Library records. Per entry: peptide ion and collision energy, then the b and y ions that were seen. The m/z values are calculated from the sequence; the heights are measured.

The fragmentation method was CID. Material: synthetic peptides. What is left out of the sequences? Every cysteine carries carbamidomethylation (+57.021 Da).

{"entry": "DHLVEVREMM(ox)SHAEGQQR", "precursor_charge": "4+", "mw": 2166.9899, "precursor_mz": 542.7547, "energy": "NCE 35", "peaks": [[175.119, 2, "y1"], [253.093, 14, "b2"], [344.672, 2, "y6++"], [366.177, 8, "b3"], [413.202, 2, "y7++"], [425.233, 1, "b7++"], [431.236, 1, "y3"], [448.541, 1, "b11+++"], [456.718, 1, "y8++"], [465.246, 3, "b4"], [488.258, 15, "y4"], [489.754, 5, "b8++"], [492.554, 3, "y12+++"], [494.227, 9, "b12+++"], [517.906, 13, "b13+++"], [525.577, 77, "y13+++"], [530.235, 5, "y9++"], [555.274, 2, "b9++"], [560.920, 6, "b14+++"], [568.591, 5, "y14+++"], [579.928, 6, "b15+++"], [594.288, 14, "b5"], [595.756, 8, "y10++"], [601.614, 15, "y15+++"], [617.300, 11, "y5"], [622.614, 4, "b16+++"], [628.792, 3, "b10++"], [639.309, 100, "y16+++"], [660.277, 2, "y11++"], [665.300, 2, "b17+++"], [672.308, 2, "b11++"], [684.995, 2, "y17+++"], [688.337, 14, "y6"], [693.357, 3, "b6"], [740.837, 1, "b12++"], [852.383, 2, "y14++"]]}

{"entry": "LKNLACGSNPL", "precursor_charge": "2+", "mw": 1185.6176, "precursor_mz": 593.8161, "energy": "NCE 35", "peaks": [[229.155, 75, "y2"], [242.186, 12, "b2"], [343.198, 13, "y3"], [356.229, 6, "b3"], [422.721, 3, "b8++"], [430.230, 3, "y4"], [469.313, 28, "b4"], [479.742, 10, "b9++"], [487.251, 21, "y5"], [528.269, 18, "b10++"], [537.274, 10, "y10++"], [540.350, 51, "b5"], [647.282, 57, "y6"], [700.381, 49, "b6"], [718.319, 34, "y7"], [757.403, 7, "b7"], [831.403, 6, "y8"], [844.435, 19, "b8"], [945.446, 27, "y9"], [958.477, 100, "b9"]]}

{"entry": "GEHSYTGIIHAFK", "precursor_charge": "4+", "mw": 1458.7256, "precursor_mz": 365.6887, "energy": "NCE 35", "peaks": [[147.113, 35, "y1"], [183.113, 6, "y3++"], [187.071, 10, "b2"], [243.487, 2, "y6+++"], [251.642, 9, "y4++"], [262.494, 5, "y7+++"], [287.616, 16, "b5++"], [294.181, 15, "y2"], [296.176, 31, "y8+++"], [308.184, 16, "y5++"], [324.130, 43, "b3"], [338.140, 30, "b6++"], [350.531, 29, "y9+++"], [379.541, 2, "y10+++"], [389.524, 1, "b11+++"], [393.237, 100, "y7++"], [411.162, 2, "b4"], [423.193, 5, "b8++"], [425.228, 19, "y11+++"], [438.547, 19, "b12+++"], [443.761, 80, "y8++"], [468.242, 8, "y12+++"], [502.277, 15, "y4"], [525.293, 1, "y9++"], [574.226, 8, "b5"], [583.783, 4, "b11++"], [615.361, 10, "y5"], [675.273, 1, "b6"]]}

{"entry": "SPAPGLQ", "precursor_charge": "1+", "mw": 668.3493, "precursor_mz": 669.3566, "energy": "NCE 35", "peaks": [[260.160, 3, "y2"], [317.182, 1, "y3"], [410.203, 1, "b5"], [414.235, 100, "y4"], [485.272, 22, "y5"], [523.287, 26, "b6"], [582.325, 2, "y6"]]}

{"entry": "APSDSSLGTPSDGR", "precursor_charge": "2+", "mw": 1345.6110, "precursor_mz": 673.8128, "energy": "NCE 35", "peaks": [[232.140, 21, "y2"], [256.129, 3, "b3"], [345.164, 1, "y7++"], [347.167, 4, "y3"], [371.156, 15, "b4"], [401.706, 3, "y8++"], [434.199, 3, "y4"], [445.222, 2, "y9++"], [458.188, 7, "b5"], [531.252, 80, "y5"], [545.220, 14, "b6"], [546.252, 7, "y11++"], [589.768, 4, "y12++"], [632.300, 27, "y6"], [638.294, 38, "y13++"], [658.304, 100, "b7"], [689.321, 86, "y7"], [715.326, 7, "b8"], [802.405, 20, "y8"], [816.373, 16, "b9"], [889.437, 21, "y9"], [913.426, 2, "b10"], [976.469, 17, "y10"], [1000.458, 1, "b11"], [1091.496, 7, "y11"], [1115.485, 21, "b12"], [1172.507, 1, "b13"], [1178.528, 15, "y12"]]}

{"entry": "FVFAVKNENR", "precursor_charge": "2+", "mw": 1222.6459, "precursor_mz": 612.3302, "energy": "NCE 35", "peaks": [[175.119, 5, "y1"], [247.144, 13, "b2"], [289.162, 23, "y2"], [330.675, 3, "y5++"], [380.209, 6, "y6++"], [394.213, 15, "b3"], [403.732, 5, "b7++"], [415.728, 6, "y7++"], [418.204, 9, "y3"], [465.250, 31, "b4"], [468.253, 3, "b8++"], [489.262, 100, "y8++"], [525.274, 5, "b9++"], [532.247, 47, "y4"], [538.796, 13, "y9++"], [564.318, 21, "b5"], [660.342, 59, "y5"], [692.413, 3, "b6"], [759.411, 46, "y6"], [806.456, 4, "b7"], [830.448, 32, "y7"], [935.499, 24, "b8"], [977.516, 32, "y8"], [1049.542, 9, "b9"], [1076.585, 5, "y9"]]}

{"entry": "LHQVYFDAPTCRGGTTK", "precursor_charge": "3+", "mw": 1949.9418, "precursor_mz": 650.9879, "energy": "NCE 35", "peaks": [[251.150, 26, "b2"], [379.209, 8, "b3"], [478.277, 5, "b4"], [489.245, 3, "y9++"], [524.764, 100, "y10++"], [582.277, 1, "y11++"], [641.341, 5, "b5"], [737.343, 15, "y13++"], [786.877, 30, "y14++"], [788.409, 7, "b6"], [850.907, 88, "y15++"], [852.402, 32, "b15++"], [902.925, 2, "b16++"], [903.436, 28, "b7"], [977.483, 2, "y9"], [1048.520, 2, "y10"]]}